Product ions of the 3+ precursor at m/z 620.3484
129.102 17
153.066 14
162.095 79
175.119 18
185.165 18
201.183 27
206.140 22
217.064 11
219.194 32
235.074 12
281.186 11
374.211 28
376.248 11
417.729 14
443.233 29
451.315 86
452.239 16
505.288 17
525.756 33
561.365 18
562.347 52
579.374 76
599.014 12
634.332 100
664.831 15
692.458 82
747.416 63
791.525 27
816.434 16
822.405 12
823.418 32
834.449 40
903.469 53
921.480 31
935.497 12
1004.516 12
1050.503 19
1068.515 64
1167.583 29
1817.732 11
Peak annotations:
mz,ion
451.315,y_1 +K[+304.2054]
579.374,y_2 +Q
692.458,y_3 +L
791.525,y_4 +V
376.248,b_1 +[+304.2054]-A
505.288,b_2 +E
634.332,b_3 +E
747.416,b_4 +I
834.449,b_5 +S
921.480,b_6 +S
1068.515,b_7 +M[+15.9949]
1167.583,b_8 +V
561.365,y_2-H2O
562.347,y_2-NH3
816.434,b_5-H2O
903.469,b_6-H2O
1004.516,b_7-CH4SO
1050.503,b_7-H2O
599.014,parent-CH4SO+++
217.064,int. SM[+15.9949]-H2O
235.074,int. SM[+15.9949]
Plausible peptides:
- [+304.2054]-AEEISSM[+15.9949]VLQK[+304.2054] - secure, 99%
Mods: an iTRAQ 8-plex tag on the N-terminus, oxidation on M7 and an iTRAQ 8-plex tag on K11 | Elemental formula: C66[13C]14H139N19[15N]2O26S | Monoisotopic mass: 1858.0331 Da | Backbone bonds with an ion: 10 of 10

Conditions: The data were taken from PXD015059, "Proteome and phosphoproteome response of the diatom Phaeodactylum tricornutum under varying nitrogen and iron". Sample from Phaeodactylum tricornutum. Sample conditions: material: cells; fraction: fraction 4. The mass spectrometer was LTQ Orbitrap Velos.